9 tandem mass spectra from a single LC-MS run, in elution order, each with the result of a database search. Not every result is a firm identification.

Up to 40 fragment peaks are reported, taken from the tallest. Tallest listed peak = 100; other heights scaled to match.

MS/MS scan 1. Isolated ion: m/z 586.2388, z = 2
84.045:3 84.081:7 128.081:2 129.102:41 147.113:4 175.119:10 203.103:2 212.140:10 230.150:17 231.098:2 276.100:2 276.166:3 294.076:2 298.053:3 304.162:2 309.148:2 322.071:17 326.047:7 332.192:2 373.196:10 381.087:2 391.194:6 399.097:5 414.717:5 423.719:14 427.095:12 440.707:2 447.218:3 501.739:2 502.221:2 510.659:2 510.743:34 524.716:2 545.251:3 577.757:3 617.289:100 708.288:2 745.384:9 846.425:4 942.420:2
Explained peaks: 175.12 = y1, 304.16 = y2, 391.19 = y3, 617.29 = y5, 309.15 = y5²⁺, 745.38 = y6, 373.20 = y6²⁺, 846.43 = y7, 423.72 = y7²⁺, 510.74 = y8²⁺, 326.05 = b2, 427.10 = b3, 502.22 = y4-H2O, 414.72 = y7-H2O²⁺, 501.74 = y8-H2O²⁺, 298.05 = a2, 399.10 = a3, 212.14 = int TK-H2O, 230.15 = int TK, 276.10 = int C(+71.04)T, 84.05 = imm(E-H2O), 84.08 = imm(K-NH3)
Interpretation: C(+47.98)C(+71.04)TKPESER (confidence 0.90)

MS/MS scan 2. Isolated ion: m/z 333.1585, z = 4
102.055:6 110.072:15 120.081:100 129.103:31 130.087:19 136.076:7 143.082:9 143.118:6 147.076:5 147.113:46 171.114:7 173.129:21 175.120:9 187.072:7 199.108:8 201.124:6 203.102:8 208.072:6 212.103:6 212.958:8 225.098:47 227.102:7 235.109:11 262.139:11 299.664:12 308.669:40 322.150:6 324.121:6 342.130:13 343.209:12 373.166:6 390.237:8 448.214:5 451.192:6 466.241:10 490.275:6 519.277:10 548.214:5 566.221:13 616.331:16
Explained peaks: 147.11 = y1, 262.14 = y2, 390.24 = y3, 519.28 = y4, 616.33 = y5, 308.67 = y5²⁺, 225.10 = b2, 322.15 = b3, 451.19 = b4, 566.22 = b5, 129.10 = y1-H2O, 130.09 = y1-NH3, 299.66 = y5-H2O²⁺, 548.21 = b5-H2O, 199.11 = int PE-CO, 227.10 = int PE, 324.12 = int PED-H2O, 342.13 = int PED, 102.06 = imm(E), 110.07 = imm(H), 120.08 = imm(F)
Interpretation: SHPEDFPEKDK as its M+1 isotope (confidence 0.99)

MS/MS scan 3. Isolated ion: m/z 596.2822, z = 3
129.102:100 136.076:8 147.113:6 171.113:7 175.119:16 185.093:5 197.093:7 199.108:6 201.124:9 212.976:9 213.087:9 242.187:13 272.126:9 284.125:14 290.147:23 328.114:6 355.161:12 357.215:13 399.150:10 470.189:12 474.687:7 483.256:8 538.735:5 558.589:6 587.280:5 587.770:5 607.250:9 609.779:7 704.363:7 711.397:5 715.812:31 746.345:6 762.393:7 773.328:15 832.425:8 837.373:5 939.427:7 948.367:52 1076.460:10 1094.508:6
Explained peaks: 175.12 = y1, 290.15 = y2, 607.25 = y4, 948.37 = y7, 474.69 = y7²⁺, 1076.46 = y8, 538.74 = y8²⁺, 609.78 = y10²⁺, 715.81 = y12²⁺, 773.33 = y13²⁺, 837.37 = y14²⁺, 558.59 = y14³⁺, 242.19 = b2, 357.22 = b3, 185.09 = int DP-CO, 213.09 = int DP, 284.13 = int PDA, 328.11 = int DPD, 355.16 = int PDAA, 399.15 = int DPDA, 483.26 = int PDAAK
Interpretation: IKDPDAAKPEDW(+15.99)DDR (confidence 0.70) or something unlisted (confidence 0.30)

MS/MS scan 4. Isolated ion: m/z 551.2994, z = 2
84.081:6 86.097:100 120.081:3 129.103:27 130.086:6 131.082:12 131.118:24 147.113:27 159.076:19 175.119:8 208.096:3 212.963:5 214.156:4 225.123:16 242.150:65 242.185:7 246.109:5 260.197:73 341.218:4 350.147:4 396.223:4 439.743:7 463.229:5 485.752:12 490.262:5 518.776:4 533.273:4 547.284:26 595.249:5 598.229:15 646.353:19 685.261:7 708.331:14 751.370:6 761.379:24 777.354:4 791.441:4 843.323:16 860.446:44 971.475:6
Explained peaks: 147.11 = y1, 490.26 = y5, 547.28 = y6, 646.35 = y7, 761.38 = y8, 860.45 = y9, 242.15 = b2, 341.22 = b3, 129.10 = y1-H2O, 130.09 = y1-NH3, 971.48 = y10-NH3, 485.75 = y10-H2O²⁺, 225.12 = b2-NH3, 214.16 = a2, 84.08 = imm(K-NH3), 86.10 = imm(L/I)
Interpretation: IQVDVGGGQTK (confidence 0.99)

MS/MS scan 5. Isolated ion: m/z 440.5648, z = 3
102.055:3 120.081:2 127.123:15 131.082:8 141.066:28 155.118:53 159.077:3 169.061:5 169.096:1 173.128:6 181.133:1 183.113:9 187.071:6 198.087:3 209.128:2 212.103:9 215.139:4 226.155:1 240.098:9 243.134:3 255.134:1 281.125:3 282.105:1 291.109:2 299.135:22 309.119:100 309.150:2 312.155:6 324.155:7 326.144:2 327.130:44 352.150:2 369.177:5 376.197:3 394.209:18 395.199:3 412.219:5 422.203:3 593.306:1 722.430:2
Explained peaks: none made
Interpretation: unassigned

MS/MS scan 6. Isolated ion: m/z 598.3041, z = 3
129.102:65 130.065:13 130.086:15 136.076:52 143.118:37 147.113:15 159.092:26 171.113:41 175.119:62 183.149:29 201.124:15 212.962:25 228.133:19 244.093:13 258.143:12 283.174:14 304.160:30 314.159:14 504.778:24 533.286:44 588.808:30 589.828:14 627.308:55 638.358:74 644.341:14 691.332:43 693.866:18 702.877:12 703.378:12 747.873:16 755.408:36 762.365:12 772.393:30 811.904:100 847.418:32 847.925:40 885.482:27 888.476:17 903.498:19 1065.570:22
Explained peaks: 175.12 = y1, 691.33 = y13²⁺, 747.87 = y14²⁺, 811.90 = y16²⁺, 847.42 = y17²⁺, 171.11 = b2, 228.13 = b3, 143.12 = a2, 847.93 = y17²⁺+i
Interpretation: VAGALAEAGVGLEEITDR + a sodium ion in place of a proton (+21.982 Da) (site open) (confidence 0.40) or something unlisted (confidence 0.60)

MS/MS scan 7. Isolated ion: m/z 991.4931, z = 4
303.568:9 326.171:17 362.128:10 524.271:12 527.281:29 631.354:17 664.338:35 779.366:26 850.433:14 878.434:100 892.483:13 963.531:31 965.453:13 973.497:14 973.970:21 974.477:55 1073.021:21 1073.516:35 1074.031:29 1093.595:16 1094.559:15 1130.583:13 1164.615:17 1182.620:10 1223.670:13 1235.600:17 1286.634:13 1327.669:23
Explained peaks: 631.35 = y5, 973.97 = y16²⁺, 1073.02 = y18²⁺, 1235.60 = y21²⁺, 878.43 = y22³⁺, 1164.62 = b11, 1327.67 = b12, 664.34 = b12²⁺, 965.45 = y16-NH3²⁺, 326.17 = int PDL, 524.27 = int PDLPT, 974.48 = y16²⁺+i, 1073.52 = y18²⁺+i
Interpretation: NSWAVLHTLAAYYPDLPTPEQQQDMAQFIHLFSK as its M+3 isotope (confidence 0.60) or something unlisted (confidence 0.40)

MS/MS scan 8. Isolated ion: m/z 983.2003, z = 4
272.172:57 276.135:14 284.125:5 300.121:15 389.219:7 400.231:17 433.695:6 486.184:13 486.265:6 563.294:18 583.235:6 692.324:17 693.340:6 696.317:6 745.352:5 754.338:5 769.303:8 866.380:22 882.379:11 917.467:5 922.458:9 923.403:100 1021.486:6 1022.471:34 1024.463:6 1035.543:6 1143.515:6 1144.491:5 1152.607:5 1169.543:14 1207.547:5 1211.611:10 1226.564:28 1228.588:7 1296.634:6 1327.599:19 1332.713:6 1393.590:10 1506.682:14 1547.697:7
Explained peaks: 272.17 = y2, 400.23 = y3, 563.29 = y4, 866.38 = y6, 433.70 = y6²⁺, 923.40 = y7, 1022.47 = y8, 1169.54 = y9, 1226.56 = y10, 1327.60 = y11, 1547.70 = y13, 284.13 = b3, 486.18 = b5, 583.24 = b6, 769.30 = b8, 882.38 = b9, 1393.59 = b13, 1506.68 = b14, 276.14 = int FQ, 300.12 = int PDS, 389.22 = int LFQ
Interpretation: GEPDSPGELNFSYLFQLLEDEGYTGFVGC(+71.04)EYQPR as its M+2 isotope (confidence 0.98)

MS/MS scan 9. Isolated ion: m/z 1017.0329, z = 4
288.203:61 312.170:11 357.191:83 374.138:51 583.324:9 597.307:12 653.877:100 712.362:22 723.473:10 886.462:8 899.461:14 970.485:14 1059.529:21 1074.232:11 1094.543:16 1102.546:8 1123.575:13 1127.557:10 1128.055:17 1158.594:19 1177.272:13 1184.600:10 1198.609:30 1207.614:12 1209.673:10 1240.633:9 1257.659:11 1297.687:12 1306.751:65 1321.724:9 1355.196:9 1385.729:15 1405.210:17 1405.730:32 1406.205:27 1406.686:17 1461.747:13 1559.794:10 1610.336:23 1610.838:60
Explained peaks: 288.20 = y2, 597.31 = y5, 1127.56 = y18²⁺, 1240.63 = y20²⁺, 1405.21 = y23²⁺, 1461.75 = y24²⁺, 1610.34 = y27²⁺, 357.19 = b3, 1405.73 = b13-CH4SO, 374.14 = int PEM(+15.99), 1128.06 = y18²⁺+i, 1610.84 = y27²⁺+i
Interpretation: GWILPEM(+15.99)PSLITDILLSLDDRFLYFSNWLHGDLR as its M+3 isotope (confidence 0.30) or GWILP(+15.99)EMPSLITDILLSLDDRFLYFSNWLHGDLR as its M+3 isotope (confidence 0.25) or something unlisted (confidence 0.45)
The site of the modification is ambiguous.

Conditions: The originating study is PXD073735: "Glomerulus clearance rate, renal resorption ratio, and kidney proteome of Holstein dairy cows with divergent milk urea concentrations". In terms of species, the sample is from Bos taurus. Sample conditions: strain: German Holstein; material: kidney cortex and medulla; medium: total mixed ration, 15% crude protein. Proteolysis was carried out with trypsin. Instrument used: Q Exactive HF.